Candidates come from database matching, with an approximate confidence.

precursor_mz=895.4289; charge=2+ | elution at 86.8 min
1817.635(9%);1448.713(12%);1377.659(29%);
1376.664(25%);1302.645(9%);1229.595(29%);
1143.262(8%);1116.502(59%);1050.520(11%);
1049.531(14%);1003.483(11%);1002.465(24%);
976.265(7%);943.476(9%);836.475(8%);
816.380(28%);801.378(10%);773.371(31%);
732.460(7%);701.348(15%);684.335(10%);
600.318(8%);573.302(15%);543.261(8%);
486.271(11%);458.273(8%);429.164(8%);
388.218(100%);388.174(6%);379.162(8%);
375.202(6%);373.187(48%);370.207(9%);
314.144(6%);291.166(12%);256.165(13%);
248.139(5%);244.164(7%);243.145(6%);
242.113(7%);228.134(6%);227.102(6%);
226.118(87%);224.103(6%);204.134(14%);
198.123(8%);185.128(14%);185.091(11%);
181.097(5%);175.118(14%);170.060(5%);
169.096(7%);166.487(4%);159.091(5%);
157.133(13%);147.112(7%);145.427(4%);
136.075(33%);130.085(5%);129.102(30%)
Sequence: STPQFINWDQGQPSGK
Conf.: firm, 99%
Competing matches: n/a
Mods: none
Chemical formula: C79H116N22O26
Intensity explained: 55%
Bond coverage: 12 of 15
Protein: MRC (MEDL_68372, A0A8S3VHE5)
Residues: 1158-1173
Assignments:
  147.112 y1
  204.134 y2
  291.166 y3
  388.218 y4
  573.302 y6
  701.348 y7
  816.380 y8
  1002.465 y9
  1116.502 y10
  1229.595 y11
  1376.664 y12
  801.378 y14++
  129.102 y1-H2O
  130.085 y1-NH3
  370.207 y4-H2O
  684.335 y7-NH3
  543.261 b5-H2O
  224.103 int PSG-H2O
  242.113 int PSG
  314.144 int QGQ
  373.187 int PQF
  375.202 int FIN
  486.271 int PQFI
  159.091 imm W
  1377.659 y12 13C

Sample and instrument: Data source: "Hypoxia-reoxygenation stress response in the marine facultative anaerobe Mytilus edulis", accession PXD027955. The sample originates from Mytilus edulis. The sample: material: digestive gland mitochondria; extract: phosphoprotein enrichment; treatment: hypoxia-reoxygenation (10 min anoxia, 15 min reoxygenation). Proteins were cut into peptides with trypsin. Instrument for these spectra: Q Exactive.